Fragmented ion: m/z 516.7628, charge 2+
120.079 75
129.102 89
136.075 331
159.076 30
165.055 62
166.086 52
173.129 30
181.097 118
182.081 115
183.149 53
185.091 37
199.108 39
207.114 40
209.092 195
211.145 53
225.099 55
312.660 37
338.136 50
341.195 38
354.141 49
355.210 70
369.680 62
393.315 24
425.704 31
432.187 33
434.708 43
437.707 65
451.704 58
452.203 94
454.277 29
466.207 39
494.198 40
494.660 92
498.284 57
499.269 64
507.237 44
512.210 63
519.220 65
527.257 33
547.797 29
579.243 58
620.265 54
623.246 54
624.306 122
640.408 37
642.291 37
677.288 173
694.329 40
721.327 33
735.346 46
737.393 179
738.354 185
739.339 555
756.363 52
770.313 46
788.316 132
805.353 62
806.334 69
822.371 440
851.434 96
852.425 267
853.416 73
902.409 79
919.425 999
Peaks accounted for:
mz,ion
136.075,immonium Y
182.081,y1
183.149,a2
185.091,int(PS)
211.145,b2
341.195,int(PSR)
451.704,y8-NH3 2+
454.277,b4
579.243,y5
624.306,int(PSRPAD)
735.346,y6
737.393,b7
805.353,y7-NH3
822.371,y7
851.434,b8
902.409,y8-NH3
919.425,y8
Top hit: LPSRPADNY
Probability correct: 0.99
Formula: C45H69N13O15
Precursor error: +7.2 ppm
Share of listed intensity explained: 43%
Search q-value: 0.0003
Precursor neutral mass: 1031.511 Da

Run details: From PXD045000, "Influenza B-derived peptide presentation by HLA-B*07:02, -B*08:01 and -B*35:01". The sample comes from Homo sapiens. The study identifies influenza B virus peptides presented by HLA-B*07:02, -B*08:01 and -B*35:01, using C1R B-lymphoblastoid cells transfected with each allele, infected with influenza B or left uninfected, and profiling HLA class I immunopeptidomes. This deposit holds the uninfected C1R.B*07:02 and C1R.B*35:01 samples, each split into 9 peptide fraction pools. Sample details: strain: C1R.B*35:01; material: B-lymphoblastoid cells; genotype: transfected with HLA-B*35:01; treatment: uninfected; extract: HLA class I peptides immunopurified with W6/32 antibody; fraction: pool 8. The peptides were not produced by a protease digestion step. For these measurements the instrument was Q Exactive.